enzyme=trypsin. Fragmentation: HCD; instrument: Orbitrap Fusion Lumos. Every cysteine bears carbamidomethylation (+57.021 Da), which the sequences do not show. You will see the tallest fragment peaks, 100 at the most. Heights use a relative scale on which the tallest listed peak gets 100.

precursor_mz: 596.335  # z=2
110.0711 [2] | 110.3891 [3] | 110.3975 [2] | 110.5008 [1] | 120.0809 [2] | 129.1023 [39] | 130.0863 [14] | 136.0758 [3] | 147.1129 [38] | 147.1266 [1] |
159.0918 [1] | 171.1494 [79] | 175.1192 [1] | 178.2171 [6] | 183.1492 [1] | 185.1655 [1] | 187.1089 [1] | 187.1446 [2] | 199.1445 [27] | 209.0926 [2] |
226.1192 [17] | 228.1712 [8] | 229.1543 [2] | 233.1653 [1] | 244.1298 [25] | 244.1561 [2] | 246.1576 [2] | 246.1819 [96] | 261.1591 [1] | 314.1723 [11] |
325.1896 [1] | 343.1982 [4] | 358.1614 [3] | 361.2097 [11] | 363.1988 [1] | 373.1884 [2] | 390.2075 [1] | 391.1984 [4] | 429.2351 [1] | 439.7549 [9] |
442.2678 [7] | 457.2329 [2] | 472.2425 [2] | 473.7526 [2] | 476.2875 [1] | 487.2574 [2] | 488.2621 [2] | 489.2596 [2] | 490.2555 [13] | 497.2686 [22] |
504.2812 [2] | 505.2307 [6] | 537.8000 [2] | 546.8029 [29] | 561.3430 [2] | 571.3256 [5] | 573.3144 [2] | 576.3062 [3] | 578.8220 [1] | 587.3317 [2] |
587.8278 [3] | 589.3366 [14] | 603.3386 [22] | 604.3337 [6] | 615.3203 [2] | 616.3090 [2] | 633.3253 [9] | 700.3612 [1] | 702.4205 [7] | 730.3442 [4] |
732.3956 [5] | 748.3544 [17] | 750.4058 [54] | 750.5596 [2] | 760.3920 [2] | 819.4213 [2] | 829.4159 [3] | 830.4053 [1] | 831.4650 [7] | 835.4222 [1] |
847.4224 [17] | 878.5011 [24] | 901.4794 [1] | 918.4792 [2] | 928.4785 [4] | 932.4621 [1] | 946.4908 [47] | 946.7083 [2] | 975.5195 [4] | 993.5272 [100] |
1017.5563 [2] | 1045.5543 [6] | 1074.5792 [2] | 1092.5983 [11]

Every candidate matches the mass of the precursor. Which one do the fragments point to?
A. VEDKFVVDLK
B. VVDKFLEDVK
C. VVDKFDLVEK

B; VVDKFLEDVK.

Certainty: 99%
Labelled peaks:
120.0809,F immonium
129.1023,y1-18
130.0863,y1-17
147.1129,y1
171.1494,a2
199.1445,b2
228.1712,y2-18
229.1543,y2-17
233.1653,int FL-28
244.1298,int DK
246.1819,y2
261.1591,int FL
314.1723,b3
343.1982,y3-18
358.1614,int LED
361.2097,y3
391.1984,int DKF
439.7549,y7(2+)
442.2678,b4
457.2329,int LEDV
472.2425,y4-18
473.7526,b8(2+)
488.2621,y8-18(2+)
490.2555,y4
497.2686,y8(2+)
504.2812,int DKFL
505.2307,int FLED
537.8000,y9-18(2+)
546.8029,y9(2+)
561.3430,a5
571.3256,b5-18
587.3317,precursor-18(2+)
587.8278,precursor-17(2+)
589.3366,b5
603.3386,y5
702.4205,b6
732.3956,y6-18
750.4058,y6
831.4650,b7
878.5011,y7
928.4785,b8-18
946.4908,b8
975.5195,y8-18
993.5272,y8
1045.5543,b9
1074.5792,y9-18
1092.5983,y9